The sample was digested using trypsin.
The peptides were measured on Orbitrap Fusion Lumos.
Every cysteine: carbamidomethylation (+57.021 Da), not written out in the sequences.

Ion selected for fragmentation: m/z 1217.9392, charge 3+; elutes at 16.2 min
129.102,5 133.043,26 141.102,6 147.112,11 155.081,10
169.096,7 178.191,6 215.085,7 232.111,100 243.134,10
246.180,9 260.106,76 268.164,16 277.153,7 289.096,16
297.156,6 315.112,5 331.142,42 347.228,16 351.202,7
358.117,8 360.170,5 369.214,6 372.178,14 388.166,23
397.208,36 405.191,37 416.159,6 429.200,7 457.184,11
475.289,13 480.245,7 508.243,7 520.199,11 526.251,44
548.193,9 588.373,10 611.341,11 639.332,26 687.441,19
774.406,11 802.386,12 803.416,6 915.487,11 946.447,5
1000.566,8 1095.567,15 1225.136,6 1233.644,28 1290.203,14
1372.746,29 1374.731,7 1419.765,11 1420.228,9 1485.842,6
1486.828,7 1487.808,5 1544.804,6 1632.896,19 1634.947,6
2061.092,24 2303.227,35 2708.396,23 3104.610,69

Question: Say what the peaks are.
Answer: 147.112 y1, 246.180 y2, 347.228 y3, 475.289 y4, 588.373 y5, 687.441 y6, 1000.566 y9, 1372.746 y12, 1485.842 y13, 1632.896 y14, 2061.092 y18, 1095.567 y19 2+, 2303.227 y20, 1233.644 y21 2+, 1290.203 y22 2+, 2708.396 y23, 3104.610 y27, 260.106 b2, 331.142 b3, 388.166 b4, 548.193 b5, 129.102 y1-H2O, 1225.136 y21-NH3 2+, 133.043 a1, 232.111 a2, 360.170 a4, 520.199 a5, 155.081 internal PG, 243.134 internal LE, 268.164 internal PGL, 277.153 internal LY, 289.096 internal AGC, 315.112 internal GCP, 372.178 internal LEE, 397.208 internal PGLE, 429.200 internal GLEE, 526.251 internal PGLEE, 639.332 internal PGLEEL

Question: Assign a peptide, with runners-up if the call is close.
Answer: CVAGCPGLEELYLESNNIFISERPTDVLQTVK
Confidence in the match: 99%